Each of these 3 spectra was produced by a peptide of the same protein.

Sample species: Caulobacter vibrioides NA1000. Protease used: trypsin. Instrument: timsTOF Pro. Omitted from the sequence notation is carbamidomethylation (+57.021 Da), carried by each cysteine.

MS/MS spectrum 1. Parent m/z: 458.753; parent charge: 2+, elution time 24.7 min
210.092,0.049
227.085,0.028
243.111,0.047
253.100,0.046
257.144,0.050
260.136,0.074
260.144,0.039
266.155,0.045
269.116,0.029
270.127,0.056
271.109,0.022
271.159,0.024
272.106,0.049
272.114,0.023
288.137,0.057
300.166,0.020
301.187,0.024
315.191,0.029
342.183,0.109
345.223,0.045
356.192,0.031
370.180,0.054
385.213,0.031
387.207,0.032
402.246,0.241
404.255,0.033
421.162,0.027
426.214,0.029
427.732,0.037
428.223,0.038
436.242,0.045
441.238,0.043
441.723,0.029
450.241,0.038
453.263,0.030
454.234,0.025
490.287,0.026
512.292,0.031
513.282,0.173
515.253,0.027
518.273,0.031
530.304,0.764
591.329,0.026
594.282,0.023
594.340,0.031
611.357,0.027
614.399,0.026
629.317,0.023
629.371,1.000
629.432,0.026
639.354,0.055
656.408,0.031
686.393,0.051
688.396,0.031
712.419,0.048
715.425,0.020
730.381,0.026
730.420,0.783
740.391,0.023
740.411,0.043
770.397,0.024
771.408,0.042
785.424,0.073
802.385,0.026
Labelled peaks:
  257.144 y5-NH3++
  260.136 a2
  270.127 b2-H2O
  288.137 b2
  315.191 y6++
  345.223 y3
  356.192 int QGGL
  385.213 y4-NH3
  387.207 b3
  402.246 y4
  450.241 parent-NH3++
  513.282 y5-NH3
  515.253 b4
  530.304 y5
  629.371 y6
  712.419 y7-H2O
  730.420 y7
Proposed peptide: WTVQGGLR
Match probability: 99%

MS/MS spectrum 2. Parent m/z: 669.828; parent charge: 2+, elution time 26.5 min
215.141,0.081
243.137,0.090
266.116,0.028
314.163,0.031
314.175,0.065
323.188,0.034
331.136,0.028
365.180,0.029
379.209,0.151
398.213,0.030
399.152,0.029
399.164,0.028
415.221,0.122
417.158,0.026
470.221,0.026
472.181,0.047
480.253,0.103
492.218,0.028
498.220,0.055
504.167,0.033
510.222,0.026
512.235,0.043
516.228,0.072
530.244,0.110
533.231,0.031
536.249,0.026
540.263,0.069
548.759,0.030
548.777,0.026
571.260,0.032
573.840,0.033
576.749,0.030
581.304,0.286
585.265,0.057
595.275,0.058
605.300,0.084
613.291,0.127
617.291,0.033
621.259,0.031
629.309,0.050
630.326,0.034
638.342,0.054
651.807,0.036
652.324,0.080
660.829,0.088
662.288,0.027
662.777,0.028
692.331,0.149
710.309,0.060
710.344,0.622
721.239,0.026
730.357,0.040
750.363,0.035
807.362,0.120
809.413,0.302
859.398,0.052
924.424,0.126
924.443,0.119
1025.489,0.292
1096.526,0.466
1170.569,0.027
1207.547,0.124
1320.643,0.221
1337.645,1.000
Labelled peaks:
  215.141 a2
  243.137 b2
  314.175 b3
  379.209 y3
  415.221 b4
  417.158 int EATD
  480.253 y4
  512.235 b5-H2O
  530.244 b5
  540.263 y10-NH3++
  548.759 y10++
  581.304 y5
  613.291 y11++
  629.309 b6
  660.829 parent-H2O++
  692.331 y6-H2O
  710.344 y6
  809.413 y7
  859.398 b8
  924.443 y8
  1025.489 y9
  1096.526 y10
  1207.547 y11-H2O
Proposed peptide: LEATDVETTGFR
Match probability: 99%

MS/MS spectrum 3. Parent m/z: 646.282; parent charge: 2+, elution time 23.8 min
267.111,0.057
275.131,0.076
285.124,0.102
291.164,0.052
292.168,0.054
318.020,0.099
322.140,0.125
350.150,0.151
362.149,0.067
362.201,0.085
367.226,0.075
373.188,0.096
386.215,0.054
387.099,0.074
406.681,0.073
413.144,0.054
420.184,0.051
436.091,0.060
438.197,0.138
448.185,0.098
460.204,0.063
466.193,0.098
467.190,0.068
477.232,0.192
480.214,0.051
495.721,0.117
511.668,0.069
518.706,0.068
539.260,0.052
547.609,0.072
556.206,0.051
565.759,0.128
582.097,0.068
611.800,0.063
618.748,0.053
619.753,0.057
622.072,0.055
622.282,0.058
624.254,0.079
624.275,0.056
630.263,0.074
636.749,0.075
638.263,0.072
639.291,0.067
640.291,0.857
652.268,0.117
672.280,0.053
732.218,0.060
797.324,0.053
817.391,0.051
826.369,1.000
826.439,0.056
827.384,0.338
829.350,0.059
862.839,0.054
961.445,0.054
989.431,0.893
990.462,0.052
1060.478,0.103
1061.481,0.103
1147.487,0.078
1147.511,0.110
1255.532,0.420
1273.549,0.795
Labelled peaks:
  291.164 y3
  322.140 int SAY
  350.150 int YW
  362.201 y4
  438.197 a5
  448.185 b5-H2O
  460.204 y5-NH3
  466.193 b5
  477.232 y5
  622.282 y6-H2O
  624.275 a6
  640.291 y6
  652.268 b6
  797.324 b7-H2O
  826.369 y7
  989.431 y8
  1060.478 y9
  1061.481 y9 isotope
  1147.511 y10
Proposed peptide: GSSAYWYDASGK
Match probability: 99%

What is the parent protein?
TonB-dependent receptor (CCNA_01869, A0A0H3C7M0).

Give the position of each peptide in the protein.
GSSAYWYDASGK (237-248), WTVQGGLR (564-571), LEATDVETTGFR (572-583).

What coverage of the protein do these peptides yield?
They cover 32 of 893 residues (4%).